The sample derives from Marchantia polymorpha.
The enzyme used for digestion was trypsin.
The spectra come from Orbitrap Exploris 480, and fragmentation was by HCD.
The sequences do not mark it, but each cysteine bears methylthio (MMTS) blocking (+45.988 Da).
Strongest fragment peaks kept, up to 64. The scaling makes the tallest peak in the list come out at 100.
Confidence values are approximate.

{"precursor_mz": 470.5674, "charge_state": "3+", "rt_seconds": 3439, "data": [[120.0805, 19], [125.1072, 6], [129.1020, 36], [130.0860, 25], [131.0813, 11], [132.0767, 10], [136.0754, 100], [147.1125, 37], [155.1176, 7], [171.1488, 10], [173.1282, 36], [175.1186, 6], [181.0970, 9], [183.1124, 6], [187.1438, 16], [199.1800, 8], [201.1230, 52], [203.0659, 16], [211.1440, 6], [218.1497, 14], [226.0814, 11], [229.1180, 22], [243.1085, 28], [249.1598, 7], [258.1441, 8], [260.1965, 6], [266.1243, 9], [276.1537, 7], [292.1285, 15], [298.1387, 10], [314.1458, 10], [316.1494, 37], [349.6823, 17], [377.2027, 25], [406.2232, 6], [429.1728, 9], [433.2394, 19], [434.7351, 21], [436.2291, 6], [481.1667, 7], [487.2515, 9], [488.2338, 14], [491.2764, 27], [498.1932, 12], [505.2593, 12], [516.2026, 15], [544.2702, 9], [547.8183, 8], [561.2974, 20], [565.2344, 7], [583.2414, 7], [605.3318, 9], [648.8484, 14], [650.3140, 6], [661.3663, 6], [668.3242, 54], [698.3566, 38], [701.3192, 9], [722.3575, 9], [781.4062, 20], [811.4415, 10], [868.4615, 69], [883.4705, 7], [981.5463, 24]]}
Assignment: NQADSIIYQTEK
Reliability: 0.99
Formula: C60H96N16O23
Precursor mass error: -2.2 ppm
Backbone bonds with an ion: 10 of 11
Matched peaks: y1+ (147.1125); y2+ (276.1537); y3+ (377.2027); y4+ (505.2593); y5+ (668.3242); y6+ (781.4062); b2+ (243.1085); b3+ (314.1458); b4+ (429.1728); b5+ (516.2026); y1-H2O+ (129.1020); y1-NH3+ (130.0860); y2-H2O+ (258.1441); y4-H2O+ (487.2515); y4-NH3+ (488.2338); y5-H2O+ (650.3140); b2-NH3+ (226.0814); b5-H2O+ (498.1932); DSI-H2O internal (298.1387); DSI internal (316.1494); imm. Y (136.0754)